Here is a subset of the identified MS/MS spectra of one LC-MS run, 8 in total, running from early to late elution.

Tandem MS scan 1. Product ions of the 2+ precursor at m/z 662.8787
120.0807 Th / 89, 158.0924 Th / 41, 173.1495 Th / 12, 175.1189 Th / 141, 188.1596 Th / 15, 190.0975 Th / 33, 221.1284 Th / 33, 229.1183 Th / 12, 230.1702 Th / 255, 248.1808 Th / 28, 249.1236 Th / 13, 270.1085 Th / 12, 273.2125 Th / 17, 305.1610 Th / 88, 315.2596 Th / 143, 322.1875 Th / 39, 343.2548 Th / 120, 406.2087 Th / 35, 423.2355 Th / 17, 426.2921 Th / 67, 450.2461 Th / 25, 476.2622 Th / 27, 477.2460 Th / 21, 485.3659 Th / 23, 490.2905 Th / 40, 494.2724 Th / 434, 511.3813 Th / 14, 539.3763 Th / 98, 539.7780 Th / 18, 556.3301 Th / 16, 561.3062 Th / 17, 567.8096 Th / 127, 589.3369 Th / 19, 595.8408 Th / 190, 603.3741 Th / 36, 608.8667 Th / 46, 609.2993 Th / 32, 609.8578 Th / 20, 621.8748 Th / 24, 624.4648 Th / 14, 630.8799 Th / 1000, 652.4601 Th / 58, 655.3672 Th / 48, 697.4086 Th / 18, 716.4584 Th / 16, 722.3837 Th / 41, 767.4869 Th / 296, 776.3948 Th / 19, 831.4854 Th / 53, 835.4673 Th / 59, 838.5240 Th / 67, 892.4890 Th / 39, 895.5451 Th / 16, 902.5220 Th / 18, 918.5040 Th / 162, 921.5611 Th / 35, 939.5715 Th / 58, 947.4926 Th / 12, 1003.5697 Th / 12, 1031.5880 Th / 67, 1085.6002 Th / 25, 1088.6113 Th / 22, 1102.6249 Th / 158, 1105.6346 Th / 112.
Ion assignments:
y1	175.1189
y2	322.1875
y3	423.2355
y4	494.2724
y5	609.2993
y6	722.3837
y7	835.4673
b1	343.2548
b2	490.2905
b3	603.3741
b4	716.4584
b5	831.4854
b6	902.5220
b7	1003.5697
y1-NH3	158.0924
y2-NH3	305.1610
y3-NH3	406.2087
y4-H2O	476.2622
y4-NH3	477.2460
y8-CH4SO	918.5040
b2-CH4SO	426.2921
b3-CH4SO	539.3763
b4-CH4SO	652.4601
b5-CH4SO	767.4869
b6-CH4SO	838.5240
b7-CH4SO	939.5715
a1	315.2596
p-CH4SO 2+	630.8799
immonium F	120.0807
cleaved tag	230.1702
Peptide: [TMT6plex]-LM[Oxidation]LLDATFR (very high, 99%)
Intensity explained: 73% | Bond coverage: 8 of 8 | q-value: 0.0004

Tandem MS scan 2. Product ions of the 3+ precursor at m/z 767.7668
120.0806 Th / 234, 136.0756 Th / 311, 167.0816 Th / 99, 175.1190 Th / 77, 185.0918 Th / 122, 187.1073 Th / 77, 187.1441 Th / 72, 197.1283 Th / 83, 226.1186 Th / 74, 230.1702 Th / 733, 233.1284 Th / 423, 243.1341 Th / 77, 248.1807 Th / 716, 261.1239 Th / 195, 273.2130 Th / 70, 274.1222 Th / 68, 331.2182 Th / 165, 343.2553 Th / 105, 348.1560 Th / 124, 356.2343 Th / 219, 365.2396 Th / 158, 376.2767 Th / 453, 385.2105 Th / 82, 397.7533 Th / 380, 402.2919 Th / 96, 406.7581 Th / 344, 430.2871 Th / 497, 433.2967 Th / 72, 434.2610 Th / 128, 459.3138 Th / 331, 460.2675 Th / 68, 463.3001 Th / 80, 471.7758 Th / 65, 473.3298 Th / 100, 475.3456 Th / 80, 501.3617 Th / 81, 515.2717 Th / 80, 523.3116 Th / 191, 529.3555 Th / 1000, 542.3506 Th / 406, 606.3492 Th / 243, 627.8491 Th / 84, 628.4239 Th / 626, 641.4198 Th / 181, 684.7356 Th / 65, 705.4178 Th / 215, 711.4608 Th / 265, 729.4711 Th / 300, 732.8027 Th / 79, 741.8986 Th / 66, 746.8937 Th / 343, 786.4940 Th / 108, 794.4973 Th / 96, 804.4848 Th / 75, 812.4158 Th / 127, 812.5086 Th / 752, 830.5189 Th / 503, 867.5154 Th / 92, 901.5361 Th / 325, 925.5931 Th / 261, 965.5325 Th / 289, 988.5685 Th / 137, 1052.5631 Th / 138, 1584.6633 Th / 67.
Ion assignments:
y1	376.2767
y2	523.3116
y4 2+	385.2105
y6 2+	515.2717
b1	331.2182
b2	430.2871
b3	529.3555
b4	628.4239
b5	729.4711
b6	830.5189
y2-CH4SO	459.3138
y3-CH4SO	606.3492
y4-CH4SO	705.4178
y6-CH4SO	965.5325
y7-CH4SO	1052.5631
b5-H2O	711.4608
b6-H2O	812.5086
b7-H2O	925.5931
a2	402.2919
a3	501.3617
int SPY	348.1560
immonium Y	136.0756
cleaved tag	230.1702
Peptide: [TMT6plex]-TVVVTTILESPYVM[Oxidation]M[Oxidation]K[TMT6plex] (very high, 99%)
Intensity explained: 55% | Bond coverage: 10 of 15 | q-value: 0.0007

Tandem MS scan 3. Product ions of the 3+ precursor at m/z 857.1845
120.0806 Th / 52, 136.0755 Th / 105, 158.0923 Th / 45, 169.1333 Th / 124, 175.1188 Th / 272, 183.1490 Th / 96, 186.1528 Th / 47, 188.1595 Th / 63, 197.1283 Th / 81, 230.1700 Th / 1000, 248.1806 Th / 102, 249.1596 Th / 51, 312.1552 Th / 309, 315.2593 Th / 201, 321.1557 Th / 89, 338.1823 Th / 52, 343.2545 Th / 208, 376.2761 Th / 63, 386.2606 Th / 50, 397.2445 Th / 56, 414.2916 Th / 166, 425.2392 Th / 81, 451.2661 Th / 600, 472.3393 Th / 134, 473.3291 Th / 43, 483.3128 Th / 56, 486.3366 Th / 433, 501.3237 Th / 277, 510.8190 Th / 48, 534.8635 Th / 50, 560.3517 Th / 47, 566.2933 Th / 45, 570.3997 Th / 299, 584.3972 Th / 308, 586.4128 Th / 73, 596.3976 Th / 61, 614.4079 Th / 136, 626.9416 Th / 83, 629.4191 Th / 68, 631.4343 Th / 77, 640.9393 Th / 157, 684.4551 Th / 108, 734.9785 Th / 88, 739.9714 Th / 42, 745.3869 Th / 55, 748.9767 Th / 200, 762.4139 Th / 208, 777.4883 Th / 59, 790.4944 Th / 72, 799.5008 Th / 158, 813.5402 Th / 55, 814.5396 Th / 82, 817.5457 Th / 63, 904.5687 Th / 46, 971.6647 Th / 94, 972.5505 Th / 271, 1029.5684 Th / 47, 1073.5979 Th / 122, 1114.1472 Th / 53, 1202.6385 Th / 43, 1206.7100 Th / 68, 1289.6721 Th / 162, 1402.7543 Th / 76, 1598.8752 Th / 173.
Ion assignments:
y1	175.1188
y2	338.1823
y3	451.2661
y4	566.2933
y6	762.4139
y8	972.5505
y9	1073.5979
y10	1202.6385
y11	1289.6721
y12	1402.7543
y14	1598.8752
y18 2+	1114.1472
b1	343.2545
b2	414.2916
b3	501.3237
b4	614.4079
b5	971.6647
b5 2+	486.3366
b6 2+	534.8635
b7 2+	584.3972
b8 2+	640.9393
b9 2+	684.4551
b10 2+	748.9767
b11 2+	799.5008
b13 2+	904.5687
y1-NH3	158.0923
y2-NH3	321.1557
y6-NH3	745.3869
b3-H2O	483.3128
b4-H2O	596.3976
b10-H2O 2+	739.9714
b11-H2O 2+	790.4944
a1	315.2593
a3	473.3291
a4	586.4128
int PV-CO	169.1333
int PV	197.1283
int PVD	312.1552
int PVIS	397.2445
int LPVD	425.2392
int ASIK[TMT6plex]	629.4191
immonium Y	136.0755
cleaved tag	230.1700
Peptide: [TMT6plex]-IASIK[TMT6plex]PVISETPLPVDLYR (very high, 99%)
Intensity explained: 81% | Bond coverage: 16 of 18 | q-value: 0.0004

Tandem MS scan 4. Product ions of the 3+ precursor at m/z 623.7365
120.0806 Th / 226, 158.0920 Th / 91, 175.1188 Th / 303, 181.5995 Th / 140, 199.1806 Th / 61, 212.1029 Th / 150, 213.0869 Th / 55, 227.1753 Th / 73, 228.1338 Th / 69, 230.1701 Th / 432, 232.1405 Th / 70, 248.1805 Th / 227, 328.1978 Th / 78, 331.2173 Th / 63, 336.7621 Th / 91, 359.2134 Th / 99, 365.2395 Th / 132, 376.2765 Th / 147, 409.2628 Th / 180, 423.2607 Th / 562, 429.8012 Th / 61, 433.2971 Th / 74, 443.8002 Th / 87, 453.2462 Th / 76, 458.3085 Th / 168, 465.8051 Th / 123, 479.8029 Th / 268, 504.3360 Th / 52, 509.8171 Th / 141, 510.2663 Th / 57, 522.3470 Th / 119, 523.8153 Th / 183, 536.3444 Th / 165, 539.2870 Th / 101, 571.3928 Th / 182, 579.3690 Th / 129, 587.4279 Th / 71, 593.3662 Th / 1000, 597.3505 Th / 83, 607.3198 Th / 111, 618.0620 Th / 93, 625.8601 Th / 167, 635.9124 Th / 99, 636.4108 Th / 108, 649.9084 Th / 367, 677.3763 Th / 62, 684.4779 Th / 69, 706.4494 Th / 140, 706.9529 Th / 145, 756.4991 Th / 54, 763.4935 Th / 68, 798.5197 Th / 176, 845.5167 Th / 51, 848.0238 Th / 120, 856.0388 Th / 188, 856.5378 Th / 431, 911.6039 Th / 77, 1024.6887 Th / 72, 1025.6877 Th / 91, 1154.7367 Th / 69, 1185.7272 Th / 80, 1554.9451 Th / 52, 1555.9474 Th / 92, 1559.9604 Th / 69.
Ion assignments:
y1	175.1188
y2	232.1405
y4	458.3085
y5	571.3928
y6	684.4779
y7	798.5197
y8	911.6039
y9	1024.6887
b1	359.2134
b3	845.5167
b3 2+	423.2607
b4 2+	479.8029
b5 2+	536.3444
b6	1185.7272
b6 2+	593.3662
b7 2+	649.9084
b8 2+	706.4494
y1-NH3	158.0920
y3-NH3	328.1978
y9-NH3 2+	504.3360
a1	331.2173
p-NH3 3+	618.0620
int LL-CO	199.1806
int LL	227.1753
int LN	228.1338
cleaved tag	230.1701
b8 2+ 13C	706.9529
y9 13C	1025.6877
Peptide: [TMT6plex]-EK[TMT6plex]ELLNIILLGR (very high, 99%)
Intensity explained: 54% | Bond coverage: 9 of 11 | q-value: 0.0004

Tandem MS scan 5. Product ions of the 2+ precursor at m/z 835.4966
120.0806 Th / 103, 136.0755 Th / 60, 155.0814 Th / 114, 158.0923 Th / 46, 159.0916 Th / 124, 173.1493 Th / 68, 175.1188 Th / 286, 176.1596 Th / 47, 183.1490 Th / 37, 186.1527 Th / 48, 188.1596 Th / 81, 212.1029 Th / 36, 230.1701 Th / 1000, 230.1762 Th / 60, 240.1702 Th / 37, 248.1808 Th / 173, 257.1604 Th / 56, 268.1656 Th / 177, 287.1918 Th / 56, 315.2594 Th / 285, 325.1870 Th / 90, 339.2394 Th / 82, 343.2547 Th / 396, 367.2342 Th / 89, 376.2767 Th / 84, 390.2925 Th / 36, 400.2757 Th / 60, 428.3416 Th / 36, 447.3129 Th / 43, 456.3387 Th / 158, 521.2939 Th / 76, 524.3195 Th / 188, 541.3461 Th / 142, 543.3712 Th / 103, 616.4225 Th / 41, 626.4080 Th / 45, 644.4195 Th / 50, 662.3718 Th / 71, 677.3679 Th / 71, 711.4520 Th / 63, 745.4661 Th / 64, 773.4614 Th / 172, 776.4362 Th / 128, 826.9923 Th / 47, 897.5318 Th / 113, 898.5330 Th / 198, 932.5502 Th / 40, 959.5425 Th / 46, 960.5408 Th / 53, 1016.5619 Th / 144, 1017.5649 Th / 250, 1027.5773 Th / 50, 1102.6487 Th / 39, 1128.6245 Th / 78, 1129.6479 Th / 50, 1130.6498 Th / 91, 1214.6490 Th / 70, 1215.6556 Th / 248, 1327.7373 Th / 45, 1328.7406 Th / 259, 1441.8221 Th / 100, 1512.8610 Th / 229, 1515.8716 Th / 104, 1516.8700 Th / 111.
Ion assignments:
y1	175.1188
y5	541.3461
y7	711.4520
y8	897.5318
y11	1214.6490
y12	1327.7373
b1	343.2547
b2	456.3387
b3	543.3712
b4	644.4195
b5	773.4614
b6	959.5425
b7	1016.5619
b8	1129.6479
y1-NH3	158.0923
y2-NH3	257.1604
y5-NH3	524.3195
b4-H2O	626.4080
a1	315.2594
a2	428.3416
a4	616.4225
a5	745.4661
int GLP	268.1656
int GLPG	325.1870
int PGLV	367.2342
immonium W	159.0916
cleaved tag	230.1701
b6 13C	960.5408
Peptide: [TMT6plex]-LLSTEWGLPGLVR (very high, 99%)
Intensity explained: 55% | Bond coverage: 9 of 12 | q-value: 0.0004

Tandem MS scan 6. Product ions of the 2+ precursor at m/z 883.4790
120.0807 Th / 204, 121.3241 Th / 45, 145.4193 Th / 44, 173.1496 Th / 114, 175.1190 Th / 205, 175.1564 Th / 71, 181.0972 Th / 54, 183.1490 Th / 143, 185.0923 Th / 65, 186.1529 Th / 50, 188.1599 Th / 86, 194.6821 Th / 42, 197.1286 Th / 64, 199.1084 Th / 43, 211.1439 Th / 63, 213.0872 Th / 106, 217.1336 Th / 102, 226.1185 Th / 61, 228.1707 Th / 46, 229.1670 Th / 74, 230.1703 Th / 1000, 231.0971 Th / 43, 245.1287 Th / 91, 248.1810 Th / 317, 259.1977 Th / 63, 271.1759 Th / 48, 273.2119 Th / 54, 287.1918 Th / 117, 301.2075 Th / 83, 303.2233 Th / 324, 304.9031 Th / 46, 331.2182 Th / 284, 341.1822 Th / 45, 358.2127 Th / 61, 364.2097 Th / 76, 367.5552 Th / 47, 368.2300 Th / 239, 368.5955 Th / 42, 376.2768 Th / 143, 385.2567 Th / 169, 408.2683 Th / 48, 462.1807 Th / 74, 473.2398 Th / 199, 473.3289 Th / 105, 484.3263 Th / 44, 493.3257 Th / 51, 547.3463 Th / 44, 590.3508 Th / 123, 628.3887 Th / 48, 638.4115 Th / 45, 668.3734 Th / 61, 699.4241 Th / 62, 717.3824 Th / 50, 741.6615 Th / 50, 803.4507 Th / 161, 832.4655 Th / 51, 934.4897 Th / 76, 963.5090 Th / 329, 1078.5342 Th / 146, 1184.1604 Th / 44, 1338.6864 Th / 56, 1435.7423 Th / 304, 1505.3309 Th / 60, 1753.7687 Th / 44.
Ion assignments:
y1	175.1190
y3	385.2567
y4	484.3263
y7	832.4655
y8	963.5090
y9	1078.5342
y11	1338.6864
y12	1435.7423
b1	331.2182
b5	803.4507
b6	934.4897
y2-NH3	271.1759
y3-NH3	368.2300
y6-NH3	668.3734
a1	303.2233
a3	547.3463
int PFI	358.2127
int PFID	473.2398
immonium F	120.0807
cleaved tag	230.1703
Peptide: [TMT6plex]-TPFIDMFNSVPLR (very high, 99%)
Intensity explained: 55% | Bond coverage: 8 of 12 | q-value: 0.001

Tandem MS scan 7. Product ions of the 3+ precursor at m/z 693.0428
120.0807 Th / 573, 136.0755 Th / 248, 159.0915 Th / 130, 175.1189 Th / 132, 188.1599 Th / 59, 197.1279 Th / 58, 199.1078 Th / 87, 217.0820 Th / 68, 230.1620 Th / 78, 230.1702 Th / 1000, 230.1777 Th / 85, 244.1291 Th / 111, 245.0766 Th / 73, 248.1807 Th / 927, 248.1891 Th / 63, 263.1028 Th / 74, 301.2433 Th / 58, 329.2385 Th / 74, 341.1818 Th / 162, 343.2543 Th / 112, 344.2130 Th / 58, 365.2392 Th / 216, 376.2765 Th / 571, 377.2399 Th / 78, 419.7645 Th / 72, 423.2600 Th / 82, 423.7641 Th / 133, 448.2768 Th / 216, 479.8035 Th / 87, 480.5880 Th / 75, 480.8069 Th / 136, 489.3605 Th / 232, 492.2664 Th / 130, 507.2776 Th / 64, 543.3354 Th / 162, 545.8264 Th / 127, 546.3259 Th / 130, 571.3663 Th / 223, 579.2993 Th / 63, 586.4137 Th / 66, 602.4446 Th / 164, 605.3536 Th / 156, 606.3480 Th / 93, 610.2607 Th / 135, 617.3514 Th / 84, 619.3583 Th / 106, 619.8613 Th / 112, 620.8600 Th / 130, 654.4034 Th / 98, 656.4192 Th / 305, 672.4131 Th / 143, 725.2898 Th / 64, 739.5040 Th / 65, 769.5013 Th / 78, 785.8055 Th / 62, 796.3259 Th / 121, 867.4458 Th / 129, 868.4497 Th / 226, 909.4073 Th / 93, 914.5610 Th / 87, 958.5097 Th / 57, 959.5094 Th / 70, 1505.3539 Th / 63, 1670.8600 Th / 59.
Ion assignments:
y1	175.1189
y5	610.2607
y6	725.2898
y7	796.3259
y8	909.4073
b1	343.2543
b3	543.3354
b4	656.4192
b5	769.5013
cleaved tag	230.1702
Peptide: [TMT6plex]-LEAIISGAALLADSSC[Carbamidomethyl]TR (high, 90%)
Intensity explained: 22% | Bond coverage: 9 of 17 | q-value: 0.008
Looks chimeric with: [TMT6plex]-FDLFDFC[Carbamidomethyl]YHLLK[TMT6plex] (3+), giving y1 376.2765, y2 489.3605, b2 492.2664, y3 602.4446, b3 605.3536, y4 739.5040, b5 867.4458

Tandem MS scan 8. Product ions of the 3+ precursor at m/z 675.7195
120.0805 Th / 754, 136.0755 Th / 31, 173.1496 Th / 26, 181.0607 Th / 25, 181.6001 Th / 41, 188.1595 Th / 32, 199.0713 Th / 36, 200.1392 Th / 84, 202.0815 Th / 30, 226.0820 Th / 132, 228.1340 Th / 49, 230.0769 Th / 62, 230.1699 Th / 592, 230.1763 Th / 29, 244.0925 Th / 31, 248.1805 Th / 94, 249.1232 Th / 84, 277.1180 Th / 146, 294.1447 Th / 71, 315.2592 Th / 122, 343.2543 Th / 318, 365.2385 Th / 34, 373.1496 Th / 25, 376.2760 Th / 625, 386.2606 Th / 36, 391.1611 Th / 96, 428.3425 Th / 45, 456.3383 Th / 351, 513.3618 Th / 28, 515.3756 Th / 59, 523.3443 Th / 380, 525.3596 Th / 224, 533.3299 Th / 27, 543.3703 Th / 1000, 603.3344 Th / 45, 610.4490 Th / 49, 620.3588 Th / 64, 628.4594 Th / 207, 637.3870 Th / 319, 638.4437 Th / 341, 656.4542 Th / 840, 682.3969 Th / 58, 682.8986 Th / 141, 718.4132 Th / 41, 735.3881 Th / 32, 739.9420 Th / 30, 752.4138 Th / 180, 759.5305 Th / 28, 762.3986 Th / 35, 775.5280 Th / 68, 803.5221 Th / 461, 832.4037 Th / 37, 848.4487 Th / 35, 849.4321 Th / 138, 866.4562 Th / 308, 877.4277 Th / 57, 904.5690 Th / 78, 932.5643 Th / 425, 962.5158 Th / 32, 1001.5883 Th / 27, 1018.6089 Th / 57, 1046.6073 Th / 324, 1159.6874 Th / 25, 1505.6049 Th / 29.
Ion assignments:
y1	376.2760
y2	523.3443
y3	637.3870
y4	752.4138
y5	866.4562
b1	343.2543
b2	456.3383
b3	543.3703
b4	656.4542
b5	803.5221
b6	932.5643
b7	1046.6073
b8	1159.6874
y3-NH3	620.3588
y4-NH3	735.3881
y5-H2O	848.4487
y5-NH3	849.4321
y6-NH3	962.5158
b3-H2O	525.3596
b4-H2O	638.4437
a1	315.2592
a2	428.3425
a3	515.3756
a4	628.4594
a5	775.5280
a6	904.5690
a7	1018.6089
int NI-CO	200.1392
int ND-CO	202.0815
int EN-H2O	226.0820
int NI	228.1340
int ND	230.0769
int EN	244.0925
int FE-CO	249.1232
int FE	277.1180
int FEN-H2O	373.1496
int FEN	391.1611
immonium F	120.0805
cleaved tag	230.1699
Peptide: [TMT6plex]-LLSIFENINDNFK[TMT6plex] (very high, 99%)
Intensity explained: 89% | Bond coverage: 12 of 12 | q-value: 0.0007

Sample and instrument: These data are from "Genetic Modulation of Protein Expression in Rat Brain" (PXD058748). The sample was sourced from Rattus norvegicus. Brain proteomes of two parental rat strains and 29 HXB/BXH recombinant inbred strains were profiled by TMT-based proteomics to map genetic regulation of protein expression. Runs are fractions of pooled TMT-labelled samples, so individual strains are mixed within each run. The sample: material: whole brain. Peptides were produced with trypsin as the protease. The fragmentation method was HCD, and the measurements were made on Orbitrap Fusion.